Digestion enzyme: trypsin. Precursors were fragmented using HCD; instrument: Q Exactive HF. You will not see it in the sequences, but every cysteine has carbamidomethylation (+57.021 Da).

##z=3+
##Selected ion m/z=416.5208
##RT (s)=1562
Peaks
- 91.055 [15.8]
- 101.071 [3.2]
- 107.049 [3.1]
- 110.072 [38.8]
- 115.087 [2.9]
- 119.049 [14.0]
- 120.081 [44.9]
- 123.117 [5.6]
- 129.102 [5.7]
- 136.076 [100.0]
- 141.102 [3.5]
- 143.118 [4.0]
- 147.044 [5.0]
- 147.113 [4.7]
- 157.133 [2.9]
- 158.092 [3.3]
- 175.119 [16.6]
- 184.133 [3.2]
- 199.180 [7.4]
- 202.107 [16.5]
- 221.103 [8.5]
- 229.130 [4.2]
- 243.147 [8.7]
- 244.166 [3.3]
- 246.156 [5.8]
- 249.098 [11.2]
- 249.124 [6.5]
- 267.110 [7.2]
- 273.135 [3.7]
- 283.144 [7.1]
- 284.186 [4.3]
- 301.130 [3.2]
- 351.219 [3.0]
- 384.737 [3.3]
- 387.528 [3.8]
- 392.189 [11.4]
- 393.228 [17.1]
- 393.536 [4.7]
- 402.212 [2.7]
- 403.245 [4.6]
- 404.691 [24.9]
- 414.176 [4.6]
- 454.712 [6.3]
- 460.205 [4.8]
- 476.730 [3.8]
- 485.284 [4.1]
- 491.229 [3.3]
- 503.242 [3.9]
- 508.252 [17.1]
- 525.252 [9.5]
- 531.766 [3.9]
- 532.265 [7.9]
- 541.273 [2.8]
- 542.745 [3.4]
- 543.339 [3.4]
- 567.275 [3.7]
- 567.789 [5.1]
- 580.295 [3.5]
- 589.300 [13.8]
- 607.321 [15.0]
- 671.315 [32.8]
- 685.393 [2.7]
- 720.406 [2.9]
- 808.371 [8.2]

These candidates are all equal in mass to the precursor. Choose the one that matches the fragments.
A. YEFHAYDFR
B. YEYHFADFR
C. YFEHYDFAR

C, i.e. YFEHYDFAR.

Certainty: confident
Marked peaks:
110.072	Imm-H
120.081	Imm-F
136.076	Imm-Y
158.092	y1-NH3
175.119	y1
229.130	y2-NH3
246.156	y2
249.098	EH-H2O internal
267.110	EH internal
273.135	HY-CO internal
283.144	a2
301.130	HY internal
393.228	y3
404.691	y6++
414.176	FEH internal
460.205	y7-H2O++
491.229	y4-NH3
508.252	y4
542.745	y8++
671.315	y5
808.371	y6